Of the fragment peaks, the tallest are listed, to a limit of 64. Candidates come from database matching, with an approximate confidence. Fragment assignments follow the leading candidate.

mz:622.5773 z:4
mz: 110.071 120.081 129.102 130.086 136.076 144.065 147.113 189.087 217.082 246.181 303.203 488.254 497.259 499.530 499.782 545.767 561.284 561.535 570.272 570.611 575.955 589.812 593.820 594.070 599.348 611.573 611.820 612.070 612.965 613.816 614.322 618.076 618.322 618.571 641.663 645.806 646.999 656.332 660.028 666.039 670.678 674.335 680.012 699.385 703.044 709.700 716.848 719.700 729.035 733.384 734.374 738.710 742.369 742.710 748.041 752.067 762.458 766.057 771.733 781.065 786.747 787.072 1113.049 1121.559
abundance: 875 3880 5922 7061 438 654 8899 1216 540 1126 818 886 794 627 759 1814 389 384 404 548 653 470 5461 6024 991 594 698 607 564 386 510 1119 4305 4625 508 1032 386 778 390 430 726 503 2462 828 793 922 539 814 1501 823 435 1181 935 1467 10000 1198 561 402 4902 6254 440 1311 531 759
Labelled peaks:
147.113,y1 +K
246.181,y2 +V
303.203,y3 +G
762.458,y8
599.348,y12^2+
699.385,y14^2+ +AE
593.820,y22^4+
217.082,b2 +DT
488.254,b8^2+
545.767,b9^2+ +D
645.806,b11^2+ +AE
716.848,b13^2+ +AA
575.955,b15^3+ +HR
656.332,b18^3+ +AGL
680.012,b19^3+ +A
729.035,b20^3+ +F
1121.559,b21^2+ +G
748.041,b21^3+
781.065,b22^3+ +V
129.102,y1-18
130.086,y1-17
1113.049,b21-17^2+
189.087,a2
618.076,precursor-18^4+
618.322,precursor-17^4+
110.071,Imm-H
120.081,Imm-F
594.070,y22^4+ isotope
618.571,precursor-17^4+ isotope
Proposed peptide: DTFERLGRDAEAAHRAGLAFGVK, 99%
PTMs: none
Calculated monoisotopic mass: 2486.2779 Da
Share of listed intensity explained: 75%
Source protein: Hydroxyproline dehydrogenase (PRODH2, Q9UF12)
Residues: 279-301
Protein's organism: Homo sapiens
Observed mass: 2486.280 Da

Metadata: The analysed material came from Homo sapiens. Peptides were produced with trypsin as the protease. Fragmentation | HCD.